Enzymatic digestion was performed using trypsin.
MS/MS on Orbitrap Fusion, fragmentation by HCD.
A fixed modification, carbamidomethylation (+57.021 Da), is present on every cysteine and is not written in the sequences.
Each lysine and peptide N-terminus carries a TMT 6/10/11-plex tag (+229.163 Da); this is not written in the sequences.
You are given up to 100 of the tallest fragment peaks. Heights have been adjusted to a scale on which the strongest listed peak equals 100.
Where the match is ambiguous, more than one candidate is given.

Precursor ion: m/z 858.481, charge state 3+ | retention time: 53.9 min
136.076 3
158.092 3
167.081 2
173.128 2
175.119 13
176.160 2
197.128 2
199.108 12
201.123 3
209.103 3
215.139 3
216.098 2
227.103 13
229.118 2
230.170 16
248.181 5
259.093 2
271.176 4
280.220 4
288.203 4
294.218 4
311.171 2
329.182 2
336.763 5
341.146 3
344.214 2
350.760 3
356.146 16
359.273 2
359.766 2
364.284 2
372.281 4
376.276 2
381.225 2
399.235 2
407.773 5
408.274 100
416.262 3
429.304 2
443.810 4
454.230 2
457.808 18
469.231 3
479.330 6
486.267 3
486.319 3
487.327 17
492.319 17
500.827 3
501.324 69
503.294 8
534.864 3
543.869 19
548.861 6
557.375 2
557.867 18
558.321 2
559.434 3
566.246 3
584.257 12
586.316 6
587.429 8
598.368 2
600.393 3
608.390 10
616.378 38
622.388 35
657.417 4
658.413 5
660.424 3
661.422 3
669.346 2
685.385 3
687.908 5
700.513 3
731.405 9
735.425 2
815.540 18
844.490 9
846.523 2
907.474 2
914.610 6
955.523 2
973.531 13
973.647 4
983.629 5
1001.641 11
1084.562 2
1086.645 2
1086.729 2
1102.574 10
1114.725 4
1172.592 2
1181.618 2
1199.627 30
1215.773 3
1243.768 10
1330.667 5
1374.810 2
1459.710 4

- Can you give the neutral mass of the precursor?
  By the relation M = (m/z − 1.00728) × 3, M is 2572.421 Da.

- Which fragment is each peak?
  408.27 b3++
501.32 b5++
616.38 y5+
622.39 b7++
1199.63 y10+
557.87 b6++
815.54 b3+
457.81 b4++
492.32 b5-H2O++
230.17 cleaved tag
356.15 int. PEE
973.53 y8+
227.10 int. PE
175.12 y1+
584.26 int. PEELD
199.11 int. PE-CO
1001.64 b5+
1102.57 y9+
1243.77 b7+
844.49 y7+
731.41 y6+
503.29 y4+
587.43 b1+
914.61 b4+
548.86 b6-H2O++
687.91 b8++
983.63 b5-H2O+
1330.67 y11+
271.18 y2-NH3+
294.22 b1++
288.20 y2+
1114.73 b6+
973.65 a5+
1459.71 y12+
350.76 b2++
158.09 y1-NH3+
469.23 int. PEEL
1215.77 a7+
201.12 int. SI
416.26 y3+
559.43 a1+
700.51 b2+
486.27 y4-NH3+
598.37 y5-H2O+
173.13 int. SI-CO
1086.73 a6+
311.17 int. ISQ-H2O
955.52 y8-H2O+
329.18 int. ISQ
1181.62 y10-H2O+
1084.56 y9-H2O+
216.10 int. SQ
229.12 int. LD
259.09 int. EE
1374.81 b8+
399.24 y3-NH3+

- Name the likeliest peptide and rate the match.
  * KLDVSIEMPEELDISQLR | 0.99

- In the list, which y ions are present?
  y1, y2, y3, y4, y5, y6, y7, y8, y9, y10, y11 and y12.

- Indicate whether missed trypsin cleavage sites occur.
  Uncut after K1; total 1.

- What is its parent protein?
  Ubiquitin carboxyl-terminal hydrolase (Usp5, A6ILL7), residues 586 to 603.